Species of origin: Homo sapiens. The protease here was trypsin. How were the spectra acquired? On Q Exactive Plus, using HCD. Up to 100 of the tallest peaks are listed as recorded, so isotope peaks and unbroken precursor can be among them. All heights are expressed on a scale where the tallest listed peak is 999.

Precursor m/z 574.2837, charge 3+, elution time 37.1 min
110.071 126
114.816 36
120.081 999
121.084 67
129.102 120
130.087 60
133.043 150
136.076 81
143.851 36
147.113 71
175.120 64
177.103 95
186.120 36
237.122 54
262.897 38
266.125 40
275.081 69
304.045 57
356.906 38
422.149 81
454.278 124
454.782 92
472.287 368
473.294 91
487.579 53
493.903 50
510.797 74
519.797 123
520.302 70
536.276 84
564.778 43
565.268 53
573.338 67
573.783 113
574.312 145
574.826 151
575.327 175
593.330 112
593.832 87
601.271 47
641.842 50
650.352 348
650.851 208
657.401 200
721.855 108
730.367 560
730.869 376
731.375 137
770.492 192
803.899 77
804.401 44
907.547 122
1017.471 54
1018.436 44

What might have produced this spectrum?
GGFC[Carbamidomethyl]NFMHLK[Carbamidomethyl]PISR
ID confidence: 90%

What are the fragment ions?
| m/z | ion |
|---|---|
| 110.071 | immonium H |
| 120.081 | immonium F |
| 121.084 | immonium F M+1 |
| 133.043 | immonium C(cam) |
| 175.120 | y1+ |
| 275.081 | int. C[Carbamidomethyl]N |
| 422.149 | b4+ |
| 454.278 | y7++ |
| 454.782 | y7++ M+1 |
| 472.287 | y4+ |
| 473.294 | y4+ M+1 |
| 510.797 | y8-H2O++ |
| 519.797 | y8++ |
| 520.302 | y8++ M+1 |
| 593.330 | y9++ |
| 593.832 | y9++ M+1 |
| 641.842 | y10-NH3++ |
| 650.352 | y10++ |
| 650.851 | y10++ M+1 |
| 657.401 | y5+ |
| 721.855 | y11-NH3++ |
| 730.367 | y11++ |
| 730.869 | y11++ M+1 |
| 731.375 | y11++ M+2 |
| 770.492 | y6+ |
| 803.899 | y12++ |
| 804.401 | y12++ M+1 |
| 907.547 | y7+ |

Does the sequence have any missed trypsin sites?
Zero missed sites.

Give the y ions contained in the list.
y1, y4, y5, y6, y7, y8, y9, y10, y11 and y12.

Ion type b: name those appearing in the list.
b4.